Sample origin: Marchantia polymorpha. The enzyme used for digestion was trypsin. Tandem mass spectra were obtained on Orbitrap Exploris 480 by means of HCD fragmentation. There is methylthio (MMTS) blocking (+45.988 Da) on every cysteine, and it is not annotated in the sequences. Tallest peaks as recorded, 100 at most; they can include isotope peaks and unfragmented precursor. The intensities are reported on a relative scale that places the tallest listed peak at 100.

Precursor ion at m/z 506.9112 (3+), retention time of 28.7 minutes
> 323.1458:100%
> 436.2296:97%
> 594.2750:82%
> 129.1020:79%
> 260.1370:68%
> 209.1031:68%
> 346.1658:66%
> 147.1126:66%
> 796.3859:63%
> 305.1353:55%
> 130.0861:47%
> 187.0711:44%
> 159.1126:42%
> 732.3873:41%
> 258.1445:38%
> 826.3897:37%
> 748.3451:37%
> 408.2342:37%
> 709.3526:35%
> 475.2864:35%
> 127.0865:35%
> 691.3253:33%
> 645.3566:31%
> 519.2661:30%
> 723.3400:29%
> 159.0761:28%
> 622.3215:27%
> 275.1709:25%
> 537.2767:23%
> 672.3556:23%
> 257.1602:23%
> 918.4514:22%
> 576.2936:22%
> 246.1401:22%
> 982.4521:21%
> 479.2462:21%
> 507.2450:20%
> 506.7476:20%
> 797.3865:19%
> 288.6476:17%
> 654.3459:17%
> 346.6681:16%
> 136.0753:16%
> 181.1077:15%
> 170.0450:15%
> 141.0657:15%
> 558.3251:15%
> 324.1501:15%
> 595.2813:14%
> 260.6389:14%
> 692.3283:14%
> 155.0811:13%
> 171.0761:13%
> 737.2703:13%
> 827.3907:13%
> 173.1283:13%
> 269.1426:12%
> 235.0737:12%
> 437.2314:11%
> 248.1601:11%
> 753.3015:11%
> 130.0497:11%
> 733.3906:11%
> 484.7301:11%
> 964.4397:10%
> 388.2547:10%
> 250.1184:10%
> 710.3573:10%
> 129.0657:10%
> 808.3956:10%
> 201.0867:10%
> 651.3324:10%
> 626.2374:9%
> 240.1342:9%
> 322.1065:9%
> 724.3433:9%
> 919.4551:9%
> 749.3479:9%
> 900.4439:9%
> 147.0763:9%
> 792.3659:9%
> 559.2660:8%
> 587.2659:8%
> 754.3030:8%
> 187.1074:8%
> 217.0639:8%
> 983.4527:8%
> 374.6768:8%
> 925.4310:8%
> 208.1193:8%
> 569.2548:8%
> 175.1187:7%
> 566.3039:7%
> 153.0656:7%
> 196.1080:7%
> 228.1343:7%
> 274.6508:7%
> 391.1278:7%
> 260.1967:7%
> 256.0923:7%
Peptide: HANLTGESSM[Oxidation]SLQK (0.99)
Mods: oxidation on M10
Molecular formula: C61H103N19O24S
Theoretical neutral mass: 1517.7144 Da
Backbone bonds with an ion: 12 of 13
Residues the ladder does not order: H1-A2
Interpreted peaks:
147.1126 y1
275.1709 y2
388.2547 y3
475.2864 y4
622.3215 y5
709.3526 y6
796.3859 y7
925.4310 y8
982.4521 y9
209.1031 b2
323.1458 b3
436.2296 b4
537.2767 b5
269.1426 b5^2
723.3400 b7
129.1020 y1-18
130.0861 y1-17
257.1602 y2-18
258.1445 y2-17
558.3251 y5-64
645.3566 y6-64
732.3873 y7-64
918.4514 y9-64
964.4397 y9-18
305.1353 b3-18
519.2661 b5-18
260.1370 b5-18^2
576.2936 b6-18
288.6476 b6-18^2
792.3659 b8-18
181.1077 a2
408.2342 a4
141.0657 TG-18 internal
159.0761 TG internal
187.0711 GE internal
217.0639 SM[Oxidation]-18 internal
228.1343 NL internal
235.0737 SM[Oxidation] internal
322.1065 SSM[Oxidation] internal
260.6389 b5-18^2 iso1
324.1501 b3 iso1
437.2314 b4 iso1
710.3573 y6 iso1
724.3433 b7 iso1
733.3906 y7-64 iso1
797.3865 y7 iso1
919.4551 y9-64 iso1
983.4527 y9 iso1